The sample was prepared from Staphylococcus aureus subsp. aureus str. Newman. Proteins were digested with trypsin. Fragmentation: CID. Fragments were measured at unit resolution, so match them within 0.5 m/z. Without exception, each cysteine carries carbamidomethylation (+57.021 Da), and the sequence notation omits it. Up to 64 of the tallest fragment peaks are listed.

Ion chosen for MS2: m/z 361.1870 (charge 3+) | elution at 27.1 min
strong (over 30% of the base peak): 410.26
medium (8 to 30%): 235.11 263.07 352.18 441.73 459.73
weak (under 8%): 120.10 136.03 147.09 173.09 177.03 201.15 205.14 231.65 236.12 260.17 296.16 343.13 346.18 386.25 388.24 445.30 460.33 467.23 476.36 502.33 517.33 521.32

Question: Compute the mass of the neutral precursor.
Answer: 1080.539 Da; that is (m/z − 1.00728) times 3.

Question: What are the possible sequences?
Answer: YVVEEMRR, confident

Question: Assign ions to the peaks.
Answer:
- y3 2+, 231.65
- a2, 235.11
- b2, 263.07
- y6 2+, 410.26
- y7 2+, 459.73

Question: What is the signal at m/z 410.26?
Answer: The signal at m/z 410.26 is annotated y6 2+: the last 6 residues (VEEMRR), charge 2+.

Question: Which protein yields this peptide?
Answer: Phosphoglucosamine mutase (glmM, A6QJ02), residues 312 to 319.

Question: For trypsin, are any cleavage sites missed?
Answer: The peptide has 1, after R7.